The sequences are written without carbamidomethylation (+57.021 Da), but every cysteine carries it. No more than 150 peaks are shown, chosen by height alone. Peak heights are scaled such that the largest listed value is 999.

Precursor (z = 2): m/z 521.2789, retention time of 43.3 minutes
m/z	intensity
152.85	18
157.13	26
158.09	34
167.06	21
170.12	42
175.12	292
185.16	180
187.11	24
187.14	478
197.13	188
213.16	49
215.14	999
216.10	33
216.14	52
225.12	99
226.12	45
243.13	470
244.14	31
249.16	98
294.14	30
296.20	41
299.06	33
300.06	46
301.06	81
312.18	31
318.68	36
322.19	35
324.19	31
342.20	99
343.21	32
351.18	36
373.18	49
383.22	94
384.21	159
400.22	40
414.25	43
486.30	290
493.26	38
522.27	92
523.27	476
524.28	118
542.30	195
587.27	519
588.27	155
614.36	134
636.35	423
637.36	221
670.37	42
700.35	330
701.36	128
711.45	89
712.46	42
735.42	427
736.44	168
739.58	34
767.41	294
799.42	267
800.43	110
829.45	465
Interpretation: EIVIGM(+15.99)AHR
Est. probability: 0.99
Modifications: oxidation on M6 | Monoisotopic mass: 1040.5437 Da | Explained intensity: 62% | Taxon: Pseudomonas aeruginosa
Marked peaks:
175.12: y1
312.18: y2
383.22: y3
587.27: y5
294.14: y5^2
700.35: y6
799.42: y7
400.22: y7^2
243.13: b2
342.20: b3
158.09: y1-17
523.27: y5-64
636.35: y6-64
735.42: y7-64
225.12: b2-18
324.19: b3-18
215.14: a2
185.16: internal-IV-28
213.16: internal-IV
216.14: a2 13C
343.21: b3 13C
524.28: y5-64 13C
588.27: y5 13C
637.36: y6-64 13C
701.36: y6 13C
800.43: y7 13C

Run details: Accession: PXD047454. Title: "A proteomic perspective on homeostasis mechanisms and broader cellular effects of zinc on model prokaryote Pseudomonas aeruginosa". Species: Pseudomonas aeruginosa PAO1. Experimental condition: material: cells; medium: M9 minimal medium; time: 16 h (mid-log phase). Digestion: trypsin. Instrument for these spectra: Q Exactive.